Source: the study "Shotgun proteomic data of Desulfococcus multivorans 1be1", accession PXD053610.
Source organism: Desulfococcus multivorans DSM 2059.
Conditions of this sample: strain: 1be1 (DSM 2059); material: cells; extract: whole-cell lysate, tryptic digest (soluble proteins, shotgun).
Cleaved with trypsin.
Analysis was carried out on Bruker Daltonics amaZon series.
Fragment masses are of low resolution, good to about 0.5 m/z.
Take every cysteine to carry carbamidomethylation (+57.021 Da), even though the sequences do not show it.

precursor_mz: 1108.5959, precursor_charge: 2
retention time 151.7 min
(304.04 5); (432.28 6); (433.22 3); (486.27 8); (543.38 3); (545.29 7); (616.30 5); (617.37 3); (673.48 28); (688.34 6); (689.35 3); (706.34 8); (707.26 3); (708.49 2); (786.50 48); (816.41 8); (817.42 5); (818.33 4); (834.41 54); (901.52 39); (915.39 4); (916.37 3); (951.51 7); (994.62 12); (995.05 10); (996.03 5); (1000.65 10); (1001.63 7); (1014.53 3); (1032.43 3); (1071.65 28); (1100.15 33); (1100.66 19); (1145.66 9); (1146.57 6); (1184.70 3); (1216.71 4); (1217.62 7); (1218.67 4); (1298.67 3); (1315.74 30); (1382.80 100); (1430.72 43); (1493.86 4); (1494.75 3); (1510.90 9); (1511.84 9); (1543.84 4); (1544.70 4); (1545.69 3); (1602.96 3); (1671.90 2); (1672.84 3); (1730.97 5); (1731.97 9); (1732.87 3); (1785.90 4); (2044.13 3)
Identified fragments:
432.28 y3
486.27 b5
543.38 b6
545.29 y4
616.30 y5
617.37 y5 M+1
673.48 y6
688.34 b7-18
706.34 b7
707.26 b7 M+1
786.50 y7
816.41 b8-18
834.41 b8
901.52 y8
994.62 y19^2
1000.65 y9
1001.63 y9 M+1
1014.53 b10-18
1032.43 b10
1071.65 y10
1145.66 b11
1146.57 b11 M+1
1184.70 y11
1216.71 b12
1298.67 b13-17
1315.74 b13
1382.80 y13
1430.72 b14
1493.86 y14-17
1494.75 y14-17 M+1
1510.90 y14
1511.84 y14 M+1
1543.84 b15
1544.70 b15 M+1
1671.90 b17
1672.84 b17 M+1
1730.97 y16
Potential peptides: {"MPSAVGYQPTLAVDLGALQER": 0.99}
Precursor error: +21.0 ppm; Matched intensity: 80%; From protein: ATP synthase subunit beta (atpD, S7TQ28); Organism: Desulfococcus multivorans